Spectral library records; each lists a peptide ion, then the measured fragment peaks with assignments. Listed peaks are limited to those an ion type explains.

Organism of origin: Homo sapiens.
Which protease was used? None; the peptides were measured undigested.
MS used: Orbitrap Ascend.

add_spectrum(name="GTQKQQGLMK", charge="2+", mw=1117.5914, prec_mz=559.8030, peak_mz=[1118.599,832.472,704.376,278.153,129.102,960.529,147.113,130.086,972.493,687.351,576.318,448.259,841.450,141.066,531.293,671.348,525.277,955.474,269.124,824.429], RelativeIntensity=[100.0,10.1,6.6,4.8,4.7,4.3,3.8,3.5,3.1,3.1,2.4,2.1,2.0,1.7,1.2,1.1,1.1,1.1,1.1,1.0], ann=["precursor","y7","y6","y2","y1-H2O","y8","y1","y1-NH3","b9","y6-NH3","y5","y4","b8","b2-H2O","y9²⁺","b6","b5-H2O","b9-NH3","b3-H2O","b8-NH3"])
Chance of being right: 99%